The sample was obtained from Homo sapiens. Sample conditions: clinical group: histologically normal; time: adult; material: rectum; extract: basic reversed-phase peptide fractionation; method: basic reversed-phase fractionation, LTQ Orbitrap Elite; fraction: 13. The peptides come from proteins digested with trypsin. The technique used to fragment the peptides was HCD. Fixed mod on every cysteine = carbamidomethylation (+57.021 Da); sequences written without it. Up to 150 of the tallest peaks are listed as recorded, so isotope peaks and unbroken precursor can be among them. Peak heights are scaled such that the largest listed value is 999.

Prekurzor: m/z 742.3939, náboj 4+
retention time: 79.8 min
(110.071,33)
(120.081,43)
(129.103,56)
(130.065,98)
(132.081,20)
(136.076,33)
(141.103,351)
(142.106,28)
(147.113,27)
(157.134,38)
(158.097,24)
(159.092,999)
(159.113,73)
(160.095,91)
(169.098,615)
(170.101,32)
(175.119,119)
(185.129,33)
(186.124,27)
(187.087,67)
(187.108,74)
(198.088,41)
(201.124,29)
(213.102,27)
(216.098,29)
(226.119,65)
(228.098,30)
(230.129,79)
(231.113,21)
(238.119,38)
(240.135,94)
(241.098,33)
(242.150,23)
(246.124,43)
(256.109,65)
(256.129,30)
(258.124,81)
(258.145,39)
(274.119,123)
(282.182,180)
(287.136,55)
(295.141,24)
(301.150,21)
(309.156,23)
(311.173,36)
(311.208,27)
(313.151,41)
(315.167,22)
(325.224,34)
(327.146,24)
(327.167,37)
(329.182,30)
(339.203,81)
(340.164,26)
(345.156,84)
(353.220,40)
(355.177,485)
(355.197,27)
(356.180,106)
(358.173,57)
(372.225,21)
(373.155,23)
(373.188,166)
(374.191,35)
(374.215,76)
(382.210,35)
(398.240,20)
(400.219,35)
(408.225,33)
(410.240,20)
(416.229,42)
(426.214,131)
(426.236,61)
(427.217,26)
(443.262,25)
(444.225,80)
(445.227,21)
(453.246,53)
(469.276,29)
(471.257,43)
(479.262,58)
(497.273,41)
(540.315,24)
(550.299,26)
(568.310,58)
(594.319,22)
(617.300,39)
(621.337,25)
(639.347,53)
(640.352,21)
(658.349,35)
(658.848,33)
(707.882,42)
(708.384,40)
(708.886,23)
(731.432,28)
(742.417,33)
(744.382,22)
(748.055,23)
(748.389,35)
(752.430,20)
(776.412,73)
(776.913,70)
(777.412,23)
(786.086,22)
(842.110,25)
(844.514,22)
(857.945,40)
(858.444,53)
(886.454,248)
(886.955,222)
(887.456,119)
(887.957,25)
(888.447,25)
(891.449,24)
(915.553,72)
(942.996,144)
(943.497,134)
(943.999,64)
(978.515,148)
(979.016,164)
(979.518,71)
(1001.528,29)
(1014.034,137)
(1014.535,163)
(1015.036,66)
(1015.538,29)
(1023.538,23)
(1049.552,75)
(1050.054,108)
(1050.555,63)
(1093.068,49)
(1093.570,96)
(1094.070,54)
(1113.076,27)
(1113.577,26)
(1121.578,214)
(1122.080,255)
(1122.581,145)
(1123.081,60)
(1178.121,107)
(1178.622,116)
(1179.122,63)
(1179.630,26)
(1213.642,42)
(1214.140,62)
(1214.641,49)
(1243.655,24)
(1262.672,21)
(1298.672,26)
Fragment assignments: y(1) (175.119); y(3) (374.215); y(6) (617.300); y(6)++ (309.156); y(11)++ (594.319); y(12)++ (658.349); y(13)++ (707.882); y(14)++ (776.412); y(15)++ (857.945); y(16)++ (886.454); y(17)++ (942.996); y(18)++ (978.515); y(19)++ (1014.034); y(20)++ (1049.552); y(21)++ (1093.068); y(22)++ (1121.578); y(22)+++ (748.055); y(23)++ (1178.121); y(24)++ (1213.642); b(2) (187.108); b(3) (373.188); b(4) (444.225); y(10)-NH3 (1023.538); y(12)-NH3 (1298.672); y(22)-NH3++ (1113.076); b(2)-H2O (169.098); b(3)-H2O (355.177); b(4)-H2O (426.214); a(2) (159.113); a(4) (416.229); int AL-CO (157.134); int AL (185.129); int GSA-H2O (198.088); int GSA (216.098); int WA-CO (230.129); int APA (240.135); int ALG (242.150); int SW-CO (246.124); int SW-H2O (256.109); int WA (258.124); int LGS (258.145); int SW (274.119); int PAL (282.182); int GSAA (287.136); int SAAA (301.150); int SWA-H2O (327.146); int ALGS (329.182); int PALG (339.203); int SWA (345.156); int APAL (353.220); int PALGS (426.236); int PALGSA (497.273); Imm-H (110.071); Imm-F (120.081); Imm-Y (136.076); Imm-W (159.092); Imm-W 13C (160.095); b(2)-H2O 13C (170.101); b(3)-H2O 13C (356.180); b(3) 13C (374.191); b(4)-H2O 13C (427.217); b(4) 13C (445.227); y(12)++ 13C (658.848); y(13)++ 13C (708.384); y(13)++ 13C2 (708.886); y(22)+++ 13C (748.389); y(14)++ 13C (776.913); y(14)++ 13C2 (777.412); y(15)++ 13C (858.444); y(16)++ 13C (886.955); y(16)++ 13C2 (887.456); y(16)++ 13C3 (887.957); y(17)++ 13C (943.497); y(17)++ 13C2 (943.999); y(18)++ 13C (979.016); y(18)++ 13C2 (979.518); y(19)++ 13C (1014.535); y(19)++ 13C2 (1015.036); y(19)++ 13C3 (1015.538); y(20)++ 13C (1050.054); y(20)++ 13C2 (1050.555); y(21)++ 13C (1093.570); y(21)++ 13C2 (1094.070); y(22)-NH3++ 13C (1113.577); y(22)++ 13C (1122.080); y(22)++ 13C2 (1122.581); y(22)++ 13C3 (1123.081); y(23)++ 13C (1178.622); y(23)++ 13C2 (1179.122); y(23)++ 13C3 (1179.630); y(24)++ 13C (1214.140); y(24)++ 13C2 (1214.641)
Rank 1: VSWAPALGSAAALGYHVQFGPLRGGEAQR
Confidence: 99%
Chemical formula: C134H204N40O37 | Calculated mass: 2965.5311 Da | Precursor mass error: +5.2 ppm | From protein: von Willebrand factor A domain-containing protein 1 (VWA1, Q6PCB0) | Species: Homo sapiens | Precursor neutral mass: 2965.546 Da | Order taken from the database: V1-S2, F19-R23, G24-E26, A27-Q28